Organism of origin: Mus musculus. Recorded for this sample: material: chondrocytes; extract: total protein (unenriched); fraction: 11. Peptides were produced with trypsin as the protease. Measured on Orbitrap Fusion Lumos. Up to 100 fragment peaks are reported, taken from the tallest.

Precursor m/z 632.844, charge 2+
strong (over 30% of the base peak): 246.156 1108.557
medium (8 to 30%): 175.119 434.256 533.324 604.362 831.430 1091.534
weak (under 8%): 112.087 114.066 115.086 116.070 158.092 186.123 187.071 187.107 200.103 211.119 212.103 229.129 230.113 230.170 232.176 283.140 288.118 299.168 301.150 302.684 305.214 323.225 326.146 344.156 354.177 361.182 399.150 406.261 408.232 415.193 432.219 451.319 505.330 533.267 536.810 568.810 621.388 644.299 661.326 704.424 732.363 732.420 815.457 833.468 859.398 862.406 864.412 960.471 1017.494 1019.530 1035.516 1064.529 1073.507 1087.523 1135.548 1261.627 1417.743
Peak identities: y1 175.119, y2 246.156, y3 361.182, y4 432.219, y5 533.267, y6 661.326, y7 732.363, y8 831.430, b1 434.256, b2 533.324, b3 604.362, b4 732.420, b5 833.468, b7 1019.530, y1-NH3 158.092, y2-NH3 229.129, y3-NH3 344.156, y4-NH3 415.193, y6-NH3 644.299, b5-H2O 815.457, a1 406.261, a2 505.330, a4 704.424, int(AD) 187.071, int(AQ) 200.103, int(QT-H2O) 212.103, int(QT) 230.113, int(AQT-H2O) 283.140, int(TAD) 288.118, int(VAQ) 299.168, int(AQT) 301.150, imm R-NH3 112.087, intact tag 305.214
Best match: [+304.2071]-EVAQTADAR
Conf.: very high
Mods: a TMTpro tag on the N-terminus
Share of listed intensity explained: 56%
Bonds covered: 8 of 8
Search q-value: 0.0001
Species: Mus musculus
Measured neutral mass: 1263.673 Da
Order taken from the database: none